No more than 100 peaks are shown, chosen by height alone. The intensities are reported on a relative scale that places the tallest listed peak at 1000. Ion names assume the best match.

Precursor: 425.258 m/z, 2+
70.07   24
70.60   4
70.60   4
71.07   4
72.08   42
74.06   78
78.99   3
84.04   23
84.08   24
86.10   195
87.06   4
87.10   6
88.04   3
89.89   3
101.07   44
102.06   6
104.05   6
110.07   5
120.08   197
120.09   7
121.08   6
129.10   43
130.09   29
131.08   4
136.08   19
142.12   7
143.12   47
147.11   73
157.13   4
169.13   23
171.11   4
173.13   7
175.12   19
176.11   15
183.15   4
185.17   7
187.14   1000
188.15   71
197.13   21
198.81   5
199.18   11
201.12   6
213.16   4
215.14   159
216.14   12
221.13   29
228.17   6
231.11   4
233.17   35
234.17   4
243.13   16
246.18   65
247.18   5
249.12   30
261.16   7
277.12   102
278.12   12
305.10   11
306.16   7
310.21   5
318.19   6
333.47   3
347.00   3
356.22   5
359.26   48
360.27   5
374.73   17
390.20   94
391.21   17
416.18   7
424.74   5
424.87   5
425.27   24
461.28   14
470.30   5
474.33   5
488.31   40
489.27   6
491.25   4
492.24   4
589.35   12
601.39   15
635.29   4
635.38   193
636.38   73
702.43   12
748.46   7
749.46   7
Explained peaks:
ion	m/z
a2	187.14
imm(F)	120.08
imm(L/I)	86.10
y5	635.38
b2	215.14
int(FE)	277.12
int(LFE)	390.20
a1	74.06
y5 isotope	636.38
y1	147.11
a2 isotope	188.15
y2	246.18
y3	359.26
y1-H2O	129.10
imm(V)	72.08
y4	488.31
int(LF-CO)	233.17
int(FE-CO)	249.12
y1-NH3	130.09
imm(K-NH3)	84.08
imm(E-H2O)	84.04
b2-H2O	197.13
y6++	374.73
int(LFE) isotope	391.21
int(EL)	243.13
int(FE) isotope	278.12
b2 isotope	216.14
int(LF)	261.16
y6	748.46
int(LV-CO)	185.17
y6 isotope	749.46
int(FELV)	489.27
imm(F) isotope	121.08
imm(L/I) isotope	87.10
imm(E)	102.06
y2-H2O	228.17
y5++	318.19
y4-H2O	470.30
y2 isotope	247.18
y3 isotope	360.27
int(LF-CO) isotope	234.17
b4	491.25
int(LV)	213.16
Peptide call: TLFELVK (confidence 95%)
PTMs: none | Formula: C41H68N8O11 | Intensity explained: 86% | Bond coverage: 6 of 6 | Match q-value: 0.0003 | Neutral mass: 848.501 Da

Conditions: The sample material stems from Psylliodes chrysocephalus. The sample: material: whole body, adult females (pool of 4). Digestion was done with trypsin. Instrument: Q Exactive (fragmentation by HCD).